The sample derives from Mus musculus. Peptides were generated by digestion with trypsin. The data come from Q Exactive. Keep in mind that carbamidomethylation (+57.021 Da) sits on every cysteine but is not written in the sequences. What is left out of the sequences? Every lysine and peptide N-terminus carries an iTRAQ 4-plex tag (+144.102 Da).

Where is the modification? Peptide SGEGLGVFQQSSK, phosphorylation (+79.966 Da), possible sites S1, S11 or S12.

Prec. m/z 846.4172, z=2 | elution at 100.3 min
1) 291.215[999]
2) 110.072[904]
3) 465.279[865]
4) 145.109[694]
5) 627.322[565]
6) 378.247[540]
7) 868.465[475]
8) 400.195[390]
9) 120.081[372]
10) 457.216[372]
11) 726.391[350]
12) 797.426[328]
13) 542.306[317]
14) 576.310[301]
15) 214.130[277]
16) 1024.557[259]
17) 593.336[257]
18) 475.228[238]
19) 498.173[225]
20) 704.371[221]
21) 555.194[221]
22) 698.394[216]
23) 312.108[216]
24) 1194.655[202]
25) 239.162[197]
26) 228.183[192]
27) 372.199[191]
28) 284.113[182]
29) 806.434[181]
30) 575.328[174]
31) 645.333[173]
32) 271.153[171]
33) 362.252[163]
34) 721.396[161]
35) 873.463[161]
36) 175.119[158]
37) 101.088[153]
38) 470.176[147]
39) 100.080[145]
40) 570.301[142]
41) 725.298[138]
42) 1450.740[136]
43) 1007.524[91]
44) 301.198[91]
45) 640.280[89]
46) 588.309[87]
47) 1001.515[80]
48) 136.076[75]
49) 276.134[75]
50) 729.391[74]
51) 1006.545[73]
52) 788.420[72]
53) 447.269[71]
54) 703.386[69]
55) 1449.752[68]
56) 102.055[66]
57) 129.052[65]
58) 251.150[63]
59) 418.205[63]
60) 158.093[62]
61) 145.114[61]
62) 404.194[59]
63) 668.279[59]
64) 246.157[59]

S[Phospho]GEGLGVFQQSSK, with S1 as the site. Evidence: y3 at 465.279, y6 at 868.465 and y8 at 1024.557. Fits S1. Does not fit S11. y2 at 378.247, y3 at 465.279 and y6 at 868.465 can be explained by S1 but not by S12.

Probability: 99%
Peak identities: {"y1": 291.215, "y2": 378.247, "y3": 465.279, "y4": 593.336, "y5": 721.396, "y6": 868.465, "y8": 1024.557, "y10": 1194.655, "b1": 312.108, "b3": 498.173, "b4": 555.194, "b5": 668.279, "b6": 725.298, "y3-H2O": 447.269, "y4-H2O": 575.328, "y4-NH3": 576.310, "y5-H2O": 703.386, "y5-NH3": 704.371, "y8-H2O": 1006.545, "y8-NH3": 1007.524, "b2-H3PO4": 271.153, "b3-H3PO4": 400.195, "b4-H3PO4": 457.216, "b5-H3PO4": 570.301, "b6-H3PO4": 627.322, "b7-H3PO4": 726.391, "b8-H3PO4": 873.463, "b9-H3PO4": 1001.515, "a1": 284.113, "a3": 470.176, "a5": 640.280, "precursor-H3PO4++": 797.426, "internal FQ": 276.134, "internal FQQ": 404.194, "immonium E": 102.055, "immonium F": 120.081, "whole tag": 145.109}